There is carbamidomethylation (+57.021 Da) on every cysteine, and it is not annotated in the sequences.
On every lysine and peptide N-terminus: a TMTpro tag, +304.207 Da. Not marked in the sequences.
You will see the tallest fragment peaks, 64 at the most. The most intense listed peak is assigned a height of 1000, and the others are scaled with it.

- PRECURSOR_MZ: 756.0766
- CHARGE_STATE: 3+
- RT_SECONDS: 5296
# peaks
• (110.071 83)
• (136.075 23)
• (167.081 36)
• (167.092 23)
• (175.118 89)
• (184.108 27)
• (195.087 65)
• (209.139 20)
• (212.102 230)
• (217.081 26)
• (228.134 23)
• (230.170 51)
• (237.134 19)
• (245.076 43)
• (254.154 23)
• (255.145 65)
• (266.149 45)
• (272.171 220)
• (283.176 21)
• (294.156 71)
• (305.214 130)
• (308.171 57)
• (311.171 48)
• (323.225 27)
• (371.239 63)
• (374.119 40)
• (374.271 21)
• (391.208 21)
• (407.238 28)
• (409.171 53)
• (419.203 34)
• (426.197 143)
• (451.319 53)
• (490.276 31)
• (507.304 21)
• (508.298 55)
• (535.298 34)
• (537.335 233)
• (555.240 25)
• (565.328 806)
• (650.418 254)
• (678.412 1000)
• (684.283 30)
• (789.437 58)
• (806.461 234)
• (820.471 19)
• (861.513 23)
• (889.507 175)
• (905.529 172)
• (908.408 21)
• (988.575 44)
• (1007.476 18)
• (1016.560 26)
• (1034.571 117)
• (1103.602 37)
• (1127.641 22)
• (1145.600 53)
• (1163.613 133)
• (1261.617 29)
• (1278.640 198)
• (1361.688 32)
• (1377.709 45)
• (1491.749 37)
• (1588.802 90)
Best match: PYLPNVDEEVQIGHVPR (prob. 0.98)
Calculated mass: 2265.2078 Da | Precursor mass error: +0.1 ppm | Bond coverage: 14 of 16 | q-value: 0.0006 | From protein: Fibronectin (Fn1, P11276) | Species: Mus musculus | Measured neutral mass: 2265.208 Da
Ions assigned:
- 678.412: b3
- 565.328: b2
- 650.418: a3
- 806.461: y7
- 537.335: a2
- 212.102: int PN
- 272.171: y2
- 1278.640: y11
- 889.507: b5
- 905.529: y8
- 426.197: int PNVD
- 1163.613: y10
- 305.214: whole tag
- 1034.571: y9
- 1588.802: b11
- 175.118: y1
- 110.071: immonium H
- 294.156: int GHV
- 195.087: int GH
- 255.145: y2-NH3
- 371.239: y3
- 789.437: y7-NH3
- 308.171: int IGH
- 508.298: y4
- 1145.600: y10-H2O
- 311.171: int PNV
- 1377.709: y12
- 988.575: b6
- 245.076: int DE
- 374.119: int DEE
- 1103.602: b7
- 1491.749: y13
- 1361.688: b9
- 684.283: int PNVDEE
- 1261.617: y11-NH3
- 407.238: int IGHV
- 184.108: int PN-CO
- 217.081: int DE-CO
- 1016.560: y9-H2O
- 555.240: int PNVDE
- 136.075: immonium Y
- 861.513: a5
- 167.092: int GH-CO
- 228.134: int VQ
- 391.208: int GHVP
- 374.271: a1
- 209.139: int HV-CO
- 237.134: int HV

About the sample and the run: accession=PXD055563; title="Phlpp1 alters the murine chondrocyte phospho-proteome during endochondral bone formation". Species sampled: Mus musculus. Recorded for this sample: material: chondrocytes; extract: total protein (unenriched); fraction: 12. The proteins underwent trypsin digestion. MS/MS acquired on Orbitrap Fusion Lumos.